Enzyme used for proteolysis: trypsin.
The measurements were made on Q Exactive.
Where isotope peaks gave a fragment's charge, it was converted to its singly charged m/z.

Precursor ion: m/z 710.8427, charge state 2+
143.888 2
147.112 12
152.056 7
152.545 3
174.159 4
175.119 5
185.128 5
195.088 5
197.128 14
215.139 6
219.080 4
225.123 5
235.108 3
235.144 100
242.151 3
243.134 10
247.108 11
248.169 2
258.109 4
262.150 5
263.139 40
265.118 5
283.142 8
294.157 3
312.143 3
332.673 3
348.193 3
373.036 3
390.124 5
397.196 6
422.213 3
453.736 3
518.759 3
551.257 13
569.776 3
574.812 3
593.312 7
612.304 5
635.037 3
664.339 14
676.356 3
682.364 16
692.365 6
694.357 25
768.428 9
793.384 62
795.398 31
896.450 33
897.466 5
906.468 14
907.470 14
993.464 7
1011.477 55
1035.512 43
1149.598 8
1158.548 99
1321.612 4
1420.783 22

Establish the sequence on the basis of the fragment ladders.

Neutral mass 1419.671 Da (precursor m/z 710.8427, 2+).

y ions in order from the C-terminus, measured from water plus a proton (19.018):
y1 175.119: +156.101 = R
y2 262.150: +87.031 = S
y(n) 593.312: +331.162 = unidentified residues
y(n) 694.357: +101.045 = T
y(n) 795.398: +101.041 = T
y(n) 896.450: +101.052 = T
y(n) 1011.477: +115.027 = D
y(n) 1158.548: +147.071 = F
y(n) 1321.612: +163.064 = Y
Subtract the last y ion from the whole peptide (MH+): 99.07 = V

So far the sequence reads VYFDTTT[gap 331.162]SR, with masses in place of the unread parts.

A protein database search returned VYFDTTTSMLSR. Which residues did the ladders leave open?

331.162 Da is SML, whose residues add up to 331.157.
Peptide mass: 1419.670 Da (calculated).

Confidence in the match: 99%
Peak labels: 175.119 -> y1, 262.150 -> y2, 593.312 -> y5, 694.357 -> y6, 795.398 -> y7, 896.450 -> y8, 1011.477 -> y9, 1158.548 -> y10, 1321.612 -> y11, 263.139 -> b2, 993.464 -> y9-18, 235.144 -> a2, 219.080 -> SM internal